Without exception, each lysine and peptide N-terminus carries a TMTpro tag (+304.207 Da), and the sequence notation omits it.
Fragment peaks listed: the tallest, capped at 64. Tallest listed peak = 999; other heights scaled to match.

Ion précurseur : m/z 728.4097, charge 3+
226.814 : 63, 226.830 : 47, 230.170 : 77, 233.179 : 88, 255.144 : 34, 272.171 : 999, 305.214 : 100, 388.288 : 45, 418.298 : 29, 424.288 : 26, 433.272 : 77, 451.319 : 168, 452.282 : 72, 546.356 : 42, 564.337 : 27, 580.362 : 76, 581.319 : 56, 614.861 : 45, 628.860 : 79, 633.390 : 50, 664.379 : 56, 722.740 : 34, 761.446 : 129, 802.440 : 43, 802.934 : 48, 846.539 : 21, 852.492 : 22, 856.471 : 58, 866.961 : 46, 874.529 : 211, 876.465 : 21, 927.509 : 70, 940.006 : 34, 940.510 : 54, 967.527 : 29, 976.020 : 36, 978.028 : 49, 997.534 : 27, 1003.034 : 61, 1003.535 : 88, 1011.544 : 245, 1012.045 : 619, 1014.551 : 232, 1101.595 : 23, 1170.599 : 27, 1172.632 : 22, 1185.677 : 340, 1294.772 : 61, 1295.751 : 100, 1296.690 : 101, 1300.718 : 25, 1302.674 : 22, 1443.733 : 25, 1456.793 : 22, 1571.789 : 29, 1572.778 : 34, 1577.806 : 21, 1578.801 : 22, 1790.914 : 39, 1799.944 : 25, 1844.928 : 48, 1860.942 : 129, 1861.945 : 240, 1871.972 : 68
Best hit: FEKNEAEFEK, probability 0.90
Modified residues: only the fixed ones | Monoisotopic mass: 2182.2092 Da | Error: -0.9 ppm | Matched intensity: 16% | Cleavages seen: 9 of 9 | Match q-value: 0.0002 | Protein's organism: Bdellovibrio bacteriovorus | Neutral mass: 2182.207 Da
Fragment assignments: 451.319 y1; 305.214 tag ion; 628.860 b5++; 580.362 y2; 452.282 b1; 927.509 y5; 856.471 y4; 664.379 b6++; 581.319 b2; 866.961 b9++; 802.440 b8++; 722.740 precursor-NH3+++; 564.337 b4++; 1170.599 y7; 424.288 a1; 1456.793 b7

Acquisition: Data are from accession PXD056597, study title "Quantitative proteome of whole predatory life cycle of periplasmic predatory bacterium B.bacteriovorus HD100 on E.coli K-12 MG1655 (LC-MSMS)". Species: Bdellovibrio bacteriovorus HD100. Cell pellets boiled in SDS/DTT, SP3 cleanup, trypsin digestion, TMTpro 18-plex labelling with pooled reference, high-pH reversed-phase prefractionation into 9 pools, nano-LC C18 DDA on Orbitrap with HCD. The sample: strain: HD100 and K-12 MG1655; material: cell pellet; genotype: wild type; medium: Ca/HEPES buffer. For digestion, trypsin was used. MS instrument: Orbitrap Fusion Lumos.